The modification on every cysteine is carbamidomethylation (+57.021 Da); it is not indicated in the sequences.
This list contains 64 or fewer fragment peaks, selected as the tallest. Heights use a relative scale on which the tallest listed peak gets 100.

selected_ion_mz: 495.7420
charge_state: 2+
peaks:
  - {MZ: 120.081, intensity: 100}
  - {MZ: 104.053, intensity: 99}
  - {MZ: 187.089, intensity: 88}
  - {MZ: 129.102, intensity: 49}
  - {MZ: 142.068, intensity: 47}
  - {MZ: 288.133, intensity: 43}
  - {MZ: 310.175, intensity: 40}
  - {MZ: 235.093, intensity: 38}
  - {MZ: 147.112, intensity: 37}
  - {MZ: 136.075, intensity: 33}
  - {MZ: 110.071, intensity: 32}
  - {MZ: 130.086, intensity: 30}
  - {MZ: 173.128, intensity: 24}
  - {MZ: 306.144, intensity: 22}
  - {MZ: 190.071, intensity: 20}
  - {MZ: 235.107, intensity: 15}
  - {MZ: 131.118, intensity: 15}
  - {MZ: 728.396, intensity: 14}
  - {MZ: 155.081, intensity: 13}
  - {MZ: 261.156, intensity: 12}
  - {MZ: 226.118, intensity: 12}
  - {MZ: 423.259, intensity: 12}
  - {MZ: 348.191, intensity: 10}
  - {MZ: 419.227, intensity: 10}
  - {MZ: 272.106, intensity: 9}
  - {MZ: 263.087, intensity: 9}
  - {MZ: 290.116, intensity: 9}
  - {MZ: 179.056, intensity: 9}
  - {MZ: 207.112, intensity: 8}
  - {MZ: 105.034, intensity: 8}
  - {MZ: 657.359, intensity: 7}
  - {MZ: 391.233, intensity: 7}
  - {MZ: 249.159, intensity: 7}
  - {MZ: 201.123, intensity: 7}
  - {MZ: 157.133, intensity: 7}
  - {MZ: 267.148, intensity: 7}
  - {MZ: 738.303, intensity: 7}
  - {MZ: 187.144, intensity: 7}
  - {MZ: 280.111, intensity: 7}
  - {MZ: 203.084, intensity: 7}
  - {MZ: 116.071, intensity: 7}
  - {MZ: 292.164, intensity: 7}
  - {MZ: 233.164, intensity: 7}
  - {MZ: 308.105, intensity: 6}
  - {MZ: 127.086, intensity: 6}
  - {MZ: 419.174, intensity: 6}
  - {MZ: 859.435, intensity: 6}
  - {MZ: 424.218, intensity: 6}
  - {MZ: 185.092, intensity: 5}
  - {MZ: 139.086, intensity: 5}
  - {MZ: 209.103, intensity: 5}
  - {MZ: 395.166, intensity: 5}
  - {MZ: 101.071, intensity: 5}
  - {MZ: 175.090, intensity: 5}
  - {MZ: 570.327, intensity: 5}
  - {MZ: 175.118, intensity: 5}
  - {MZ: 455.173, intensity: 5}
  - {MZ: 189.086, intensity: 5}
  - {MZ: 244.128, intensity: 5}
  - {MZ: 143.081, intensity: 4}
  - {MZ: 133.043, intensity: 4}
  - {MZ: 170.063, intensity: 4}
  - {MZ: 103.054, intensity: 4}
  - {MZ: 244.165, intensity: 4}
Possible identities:
- MMASFLYK (prob. 99%)
Modified residues: none | Calculated mass: 989.4714 Da | Precursor mass error: -2.0 ppm | Share of listed intensity explained: 59% | Taxon: Rattus norvegicus | Precursor neutral mass: 989.469 Da | Order taken from the database: none
Explained peaks:
104.05 imm. M
120.08 imm. F
129.10 y1-H2O
130.09 y1-NH3
136.08 imm. Y
147.11 y1
175.09 internal MA-CO
203.08 internal MA
207.11 internal SF-CO
235.09 a2
235.11 internal SF
263.09 b2
272.11 internal MAS-H2O
288.13 internal ASF-H2O
290.12 internal MAS
292.16 y2-H2O
306.14 internal ASF
310.18 y2
348.19 internal SFL
419.23 internal ASFL
423.26 y3
570.33 y4
657.36 y5
728.40 y6
859.44 y7

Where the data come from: Taxon: Rattus norvegicus. Recorded for this sample: method: nanoLC-MS/MS, data-dependent acquisition, label-free. The protein sample was treated with trypsin for digestion.